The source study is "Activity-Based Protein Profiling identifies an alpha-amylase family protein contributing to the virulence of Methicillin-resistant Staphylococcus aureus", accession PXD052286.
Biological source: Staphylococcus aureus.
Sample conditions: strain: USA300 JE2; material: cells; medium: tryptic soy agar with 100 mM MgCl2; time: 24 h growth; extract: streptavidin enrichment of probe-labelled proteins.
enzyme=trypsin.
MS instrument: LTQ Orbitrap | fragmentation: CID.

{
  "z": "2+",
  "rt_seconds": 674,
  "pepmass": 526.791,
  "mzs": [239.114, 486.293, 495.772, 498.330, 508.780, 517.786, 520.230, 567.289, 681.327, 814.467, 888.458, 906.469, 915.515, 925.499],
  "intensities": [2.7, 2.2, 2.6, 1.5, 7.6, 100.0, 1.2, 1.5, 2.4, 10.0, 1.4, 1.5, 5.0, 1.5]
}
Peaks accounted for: 486.293 is y4 | 814.467 is y7 | 915.515 is y8 | 239.114 is b2 | 567.289 is b5 | 906.469 is b8 | 888.458 is b8-H2O | 517.786 is precursor-H2O++
Peptide matches: {"HTTVQPLEK": "weak, 50%", "HTTVQPIEK": "weak, 50%"}
The I/L forms fit the peaks equally well.
Neutral mass: 1051.567 Da